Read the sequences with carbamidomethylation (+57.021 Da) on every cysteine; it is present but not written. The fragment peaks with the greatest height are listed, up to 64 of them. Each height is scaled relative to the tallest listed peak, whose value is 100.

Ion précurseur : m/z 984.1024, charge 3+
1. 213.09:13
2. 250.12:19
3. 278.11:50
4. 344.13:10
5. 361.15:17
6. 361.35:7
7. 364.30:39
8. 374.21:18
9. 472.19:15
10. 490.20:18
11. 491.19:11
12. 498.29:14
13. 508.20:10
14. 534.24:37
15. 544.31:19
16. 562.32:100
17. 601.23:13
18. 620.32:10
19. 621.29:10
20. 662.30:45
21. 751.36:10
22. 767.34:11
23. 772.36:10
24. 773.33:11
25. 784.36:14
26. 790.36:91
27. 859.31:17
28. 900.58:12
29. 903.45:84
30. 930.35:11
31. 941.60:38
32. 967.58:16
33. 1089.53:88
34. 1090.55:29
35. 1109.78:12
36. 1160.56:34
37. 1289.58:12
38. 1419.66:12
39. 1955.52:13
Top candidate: NYTEIYFPDMQEEEAWLQQCAQR at M+1
Confidence in the match: 0.90
PTMs: only the fixed ones | Elemental formula: C129H185N33O43S2 | Bonds covered: 10 of 22 | From protein: BEN domain-containing protein 3 (BEND3, Q5T5X7) | Residues: 453-475 | Species: Homo sapiens | Stretches of unproven order: N1-Y2, T3-E4, Y6-E14, A21-R23
Peak assignments: 213.09 is int(PD), 250.12 is a2, 278.11 is b2, 344.13 is int(PDM), 361.15 is b3-H2O, 374.21 is y3, 472.19 is int(PDMQ), 490.20 is b4-H2O, 508.20 is b4, 534.24 is y4, 601.23 is int(PDMQE), 621.29 is b5, 662.30 is y5, 773.33 is y6-NH3, 790.36 is y6, 903.45 is y7, 1089.53 is y8, 1160.56 is y9

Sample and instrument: Taxonomy: Homo sapiens. Experimental condition: strain: U2OS; treatment: hydroxyurea; time: 2 h; extract: His10-SUMO-2 conjugate purification (denaturing). Enzyme: trypsin. Frag. method: HCD.